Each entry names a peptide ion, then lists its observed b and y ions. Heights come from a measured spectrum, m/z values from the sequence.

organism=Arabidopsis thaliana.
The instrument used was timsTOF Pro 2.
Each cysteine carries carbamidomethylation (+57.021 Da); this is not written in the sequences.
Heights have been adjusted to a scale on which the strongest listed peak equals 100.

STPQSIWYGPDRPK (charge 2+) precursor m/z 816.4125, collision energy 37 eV
832.431 100 = y7+
612.346 84 = y5+
1218.627 83 = y10+
669.368 75 = y6+
800.394 74 = b7+
1018.510 66 = y8+
1131.595 47 = y9+
1346.685 30 = y11+
1020.479 22 = b9+

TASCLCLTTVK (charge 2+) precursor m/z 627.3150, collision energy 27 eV
347.229 100 = y3+
561.361 92 = y5+
448.277 78 = y4+
420.155 75 = b4+
1081.538 71 = y9+
806.354 62 = b7+
834.475 62 = y7+
994.506 61 = y8+
260.124 51 = b3+
1152.575 35 = y10+
1107.517 33 = b10+
721.391 15 = y6+

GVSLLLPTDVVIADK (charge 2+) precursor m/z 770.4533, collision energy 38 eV
470.297 100 = b5+
1070.609 80 = y10+
957.525 72 = y9+
357.213 70 = b4+
583.381 64 = b6+
446.261 56 = y4+
860.472 53 = y8+
781.482 50 = b8+
1183.693 44 = y11+
644.398 30 = y6+
1296.777 29 = y12+

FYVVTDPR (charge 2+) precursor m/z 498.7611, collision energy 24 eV
686.383 100 = y6+
272.172 31 = y2+
587.315 29 = y5+
488.246 26 = y4+
410.207 24 = b3+
725.350 23 = b6+
509.276 22 = b4+
849.446 22 = y7+
311.139 11 = b2+

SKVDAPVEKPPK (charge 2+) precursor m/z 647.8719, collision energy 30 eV
430.230 100 = b4+
954.525 99 = b9+
469.313 90 = y4+
1079.609 86 = y10+
341.218 82 = y3+
501.267 82 = b5+
794.477 66 = y7+
980.541 62 = y9+
865.514 58 = y8+
826.430 56 = b8+
697.424 53 = y6+

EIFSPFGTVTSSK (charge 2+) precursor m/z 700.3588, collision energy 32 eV
477.234 100 = b4+
1157.584 97 = y11+
923.483 81 = y9+
826.430 79 = y8+
679.362 77 = y7+
622.341 57 = y6+
1010.515 49 = y10+
243.134 26 = b2+